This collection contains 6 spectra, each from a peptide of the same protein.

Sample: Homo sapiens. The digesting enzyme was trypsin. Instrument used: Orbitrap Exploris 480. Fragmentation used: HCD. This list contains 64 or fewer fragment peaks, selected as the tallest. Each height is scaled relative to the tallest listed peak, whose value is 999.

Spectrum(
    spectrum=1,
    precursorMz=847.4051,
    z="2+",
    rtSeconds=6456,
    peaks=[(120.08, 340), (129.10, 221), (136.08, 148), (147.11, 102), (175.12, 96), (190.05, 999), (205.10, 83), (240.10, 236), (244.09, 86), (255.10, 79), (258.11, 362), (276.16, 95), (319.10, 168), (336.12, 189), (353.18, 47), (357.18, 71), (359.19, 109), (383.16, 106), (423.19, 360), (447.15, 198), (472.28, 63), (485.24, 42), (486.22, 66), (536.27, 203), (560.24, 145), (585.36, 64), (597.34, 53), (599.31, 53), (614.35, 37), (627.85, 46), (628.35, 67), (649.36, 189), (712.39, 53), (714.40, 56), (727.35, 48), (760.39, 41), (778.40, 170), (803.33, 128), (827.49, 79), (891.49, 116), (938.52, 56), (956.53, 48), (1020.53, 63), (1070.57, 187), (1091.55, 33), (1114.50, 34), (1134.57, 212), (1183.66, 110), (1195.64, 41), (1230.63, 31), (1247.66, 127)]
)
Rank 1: (ac)-M(ox)EQLNELELLM(ox)EK (firm)
Labelled peaks: {"y1-H2O": 129.10, "y1": 147.11, "b1": 190.05, "EQ-H2O internal": 240.10, "NE internal": 244.09, "b2-CH4SO": 255.10, "EQ internal": 258.11, "y2": 276.16, "b2": 319.10, "LNE internal": 357.18, "y3-CH4SO": 359.19, "b3-CH4SO": 383.16, "y3": 423.19, "b3": 447.15, "y4-CH4SO": 472.28, "EQLN internal": 485.24, "NELE internal": 486.22, "y4": 536.27, "b4": 560.24, "y5-CH4SO": 585.36, "y5": 649.36, "y6-CH4SO": 714.40, "y6-H2O": 760.39, "y6": 778.40, "b6": 803.33, "y7-CH4SO": 827.49, "y7": 891.49, "y8-CH4SO": 956.53, "y8": 1020.53, "y9-CH4SO": 1070.57, "y9": 1134.57, "y10-CH4SO": 1183.66, "y10-NH3": 1230.63, "y10": 1247.66}

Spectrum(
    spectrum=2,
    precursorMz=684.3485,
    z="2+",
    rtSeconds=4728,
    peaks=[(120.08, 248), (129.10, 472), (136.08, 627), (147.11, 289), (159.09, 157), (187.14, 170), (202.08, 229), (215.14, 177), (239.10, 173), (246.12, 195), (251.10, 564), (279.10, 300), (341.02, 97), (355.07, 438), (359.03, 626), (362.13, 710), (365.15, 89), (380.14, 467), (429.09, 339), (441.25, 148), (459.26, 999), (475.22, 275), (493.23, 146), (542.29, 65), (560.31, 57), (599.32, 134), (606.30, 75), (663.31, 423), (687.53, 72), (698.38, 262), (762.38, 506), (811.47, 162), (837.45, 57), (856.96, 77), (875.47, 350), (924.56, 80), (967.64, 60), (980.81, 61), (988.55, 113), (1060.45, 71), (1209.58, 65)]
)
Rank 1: DYTLIVGM(ox)PGTGK (firm)
Labelled peaks: {"y1-H2O": 129.10, "immonium Y": 136.08, "y1": 147.11, "TL-CO internal": 187.14, "TL internal": 215.14, "a2": 251.10, "b2": 279.10, "b3-H2O": 362.13, "b3": 380.14, "y5-H2O": 441.25, "y5": 459.26, "b4-H2O": 475.22, "b4": 493.23, "y6-CH4SO": 542.29, "y7-CH4SO": 599.32, "y7": 663.31, "y8-CH4SO": 698.38, "y8": 762.38, "y9-CH4SO": 811.47, "y9": 875.47, "y10-CH4SO": 924.56, "y10": 988.55}

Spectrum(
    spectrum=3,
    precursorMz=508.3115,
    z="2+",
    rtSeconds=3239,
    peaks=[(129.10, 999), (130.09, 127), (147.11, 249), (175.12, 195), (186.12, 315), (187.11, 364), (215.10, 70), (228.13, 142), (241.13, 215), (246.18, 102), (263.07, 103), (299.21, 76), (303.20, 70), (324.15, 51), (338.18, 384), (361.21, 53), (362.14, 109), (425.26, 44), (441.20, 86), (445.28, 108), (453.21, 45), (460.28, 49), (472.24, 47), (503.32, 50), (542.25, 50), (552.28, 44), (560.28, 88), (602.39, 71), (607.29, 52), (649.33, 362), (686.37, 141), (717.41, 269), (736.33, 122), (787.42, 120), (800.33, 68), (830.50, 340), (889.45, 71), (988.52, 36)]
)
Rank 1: GKIDVTVGVK (firm)
Labelled peaks: {"y1-H2O": 129.10, "y1-NH3": 130.09, "y1": 147.11, "b2": 186.12, "y2": 246.18, "b3": 299.21, "y3": 303.20, "y5": 503.32, "y6": 602.39, "y7": 717.41, "y8": 830.50}

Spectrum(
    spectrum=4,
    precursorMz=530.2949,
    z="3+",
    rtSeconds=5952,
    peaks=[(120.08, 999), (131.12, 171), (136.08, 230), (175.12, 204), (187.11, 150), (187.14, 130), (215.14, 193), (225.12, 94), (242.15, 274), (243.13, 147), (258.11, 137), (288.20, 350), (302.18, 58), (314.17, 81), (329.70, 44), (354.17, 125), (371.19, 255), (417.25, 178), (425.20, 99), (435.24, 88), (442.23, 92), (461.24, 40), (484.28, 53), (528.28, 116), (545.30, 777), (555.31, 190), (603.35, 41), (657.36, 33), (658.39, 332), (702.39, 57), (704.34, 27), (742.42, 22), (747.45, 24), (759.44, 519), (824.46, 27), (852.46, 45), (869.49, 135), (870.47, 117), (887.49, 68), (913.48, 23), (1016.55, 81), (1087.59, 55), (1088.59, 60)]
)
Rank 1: LQELAFQTIQEIR (firm)
Labelled peaks: {"immonium F": 120.08, "y1": 175.12, "TI-CO internal": 187.14, "TI internal": 215.14, "b2-NH3": 225.12, "b2": 242.15, "EL internal": 243.13, "QE internal": 258.11, "y2": 288.20, "ELA internal": 314.17, "y5++": 329.70, "b3-NH3": 354.17, "b3": 371.19, "y3": 417.25, "y7-H2O++": 435.24, "QELA internal": 442.23, "ELAF internal": 461.24, "b4": 484.28, "y4-NH3": 528.28, "y4": 545.30, "b5": 555.31, "y5": 658.39, "b6": 702.39, "y6-NH3": 742.42, "y6": 759.44, "y7-H2O": 869.49, "y7-NH3": 870.47, "y7": 887.49, "b8-H2O": 913.48, "y8-H2O": 1016.55, "y9-H2O": 1087.59, "y9-H2O 13C": 1088.59}

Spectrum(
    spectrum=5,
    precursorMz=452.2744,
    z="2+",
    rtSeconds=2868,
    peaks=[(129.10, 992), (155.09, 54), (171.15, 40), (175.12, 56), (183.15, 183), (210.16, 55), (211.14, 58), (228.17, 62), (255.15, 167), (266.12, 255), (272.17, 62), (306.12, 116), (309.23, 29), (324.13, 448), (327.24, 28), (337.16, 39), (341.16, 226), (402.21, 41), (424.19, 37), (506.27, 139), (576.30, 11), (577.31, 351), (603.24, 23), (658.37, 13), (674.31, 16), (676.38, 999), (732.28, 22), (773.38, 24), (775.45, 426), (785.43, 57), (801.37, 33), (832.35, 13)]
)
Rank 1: KVVASFPR (firm)
Labelled peaks: {"y1": 175.12, "b2-H2O": 210.16, "b2-NH3": 211.14, "b2": 228.17, "y2-NH3": 255.15, "y2": 272.17, "b3-H2O": 309.23, "b3": 327.24, "y3-NH3": 402.21, "y4": 506.27, "y5": 577.31, "y6-H2O": 658.37, "y6": 676.38, "y7": 775.45}

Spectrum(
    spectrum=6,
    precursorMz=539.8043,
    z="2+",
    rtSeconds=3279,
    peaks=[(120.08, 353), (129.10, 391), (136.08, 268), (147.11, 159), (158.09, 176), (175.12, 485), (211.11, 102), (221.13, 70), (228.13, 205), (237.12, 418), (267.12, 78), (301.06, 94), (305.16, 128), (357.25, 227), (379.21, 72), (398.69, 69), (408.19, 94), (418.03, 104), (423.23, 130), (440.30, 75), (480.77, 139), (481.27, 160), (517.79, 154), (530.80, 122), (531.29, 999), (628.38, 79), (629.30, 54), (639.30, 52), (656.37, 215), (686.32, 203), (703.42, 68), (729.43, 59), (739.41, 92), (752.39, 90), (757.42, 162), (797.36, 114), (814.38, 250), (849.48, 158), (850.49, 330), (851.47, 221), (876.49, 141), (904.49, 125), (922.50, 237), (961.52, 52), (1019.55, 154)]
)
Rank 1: RAVLSETFR (firm)
Labelled peaks: {"immonium F": 120.08, "y1-NH3": 158.09, "y1": 175.12, "y2-NH3": 305.16, "b7++": 379.21, "y3": 423.23, "b4": 440.30, "prec-H2O++": 530.80, "prec-NH3++": 531.29, "a6": 628.38, "y5": 639.30, "b6": 656.37, "a7": 729.43, "b7-H2O": 739.41, "y6": 752.39, "b7": 757.42, "y7": 851.47, "a8": 876.49, "b8": 904.49, "y8": 922.50}

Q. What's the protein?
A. DNA replication ATP-dependent helicase/nuclease DNA2 (DNA2, P51530).

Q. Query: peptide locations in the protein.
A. MEQLNELELLMEK (1-13), KVVASFPR (29-36), RAVLSETFR (139-147), LQELAFQTIQEIR (179-191), GKIDVTVGVK (274-283), DYTLIVGMPGTGK (642-654).

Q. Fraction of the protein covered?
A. 66 of 1060 residues covered (6%).